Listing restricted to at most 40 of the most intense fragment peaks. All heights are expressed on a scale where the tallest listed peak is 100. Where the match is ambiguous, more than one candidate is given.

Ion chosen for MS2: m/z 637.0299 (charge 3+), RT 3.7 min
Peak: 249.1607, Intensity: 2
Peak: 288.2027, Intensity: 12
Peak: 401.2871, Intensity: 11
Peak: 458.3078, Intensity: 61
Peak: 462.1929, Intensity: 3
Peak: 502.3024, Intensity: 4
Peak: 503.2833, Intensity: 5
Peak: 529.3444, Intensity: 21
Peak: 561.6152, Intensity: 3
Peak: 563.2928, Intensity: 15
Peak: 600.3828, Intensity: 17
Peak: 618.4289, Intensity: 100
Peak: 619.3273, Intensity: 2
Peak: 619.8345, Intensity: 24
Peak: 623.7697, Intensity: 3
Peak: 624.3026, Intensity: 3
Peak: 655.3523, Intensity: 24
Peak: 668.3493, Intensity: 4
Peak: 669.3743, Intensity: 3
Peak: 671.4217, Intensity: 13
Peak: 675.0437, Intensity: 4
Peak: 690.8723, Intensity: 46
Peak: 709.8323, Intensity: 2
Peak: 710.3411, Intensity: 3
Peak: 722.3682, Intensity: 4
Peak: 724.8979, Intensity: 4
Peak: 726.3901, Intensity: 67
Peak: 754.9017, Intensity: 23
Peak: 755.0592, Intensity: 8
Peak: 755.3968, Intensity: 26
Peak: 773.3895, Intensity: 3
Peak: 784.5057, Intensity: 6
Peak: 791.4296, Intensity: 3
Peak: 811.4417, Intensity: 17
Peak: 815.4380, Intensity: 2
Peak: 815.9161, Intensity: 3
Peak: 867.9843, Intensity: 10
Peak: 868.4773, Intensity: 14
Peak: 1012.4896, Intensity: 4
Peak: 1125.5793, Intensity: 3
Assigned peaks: 288.2027 is y2; 401.2871 is y3; 458.3078 is y4; 529.3444 is y5; 600.3828 is y6; 671.4217 is y7; 784.5057 is y8; 1012.4896 is b9; 1125.5793 is b10
Putative IDs:
#1 LDENQIDAIILAAAGLIR: 0.90
Molecular formula: C84H145N23O27
Calculated mass: 1908.0680 Da

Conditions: Experimental condition: organism: acid mine drainage microbial community; material: biofilm; time: time point 0; setting: laboratory bioreactor, 40 °C, aerobic. Proteolysis was carried out with trypsin. The mass spectrometer used was LTQ Orbitrap Velos, with CID as the fragmentation method.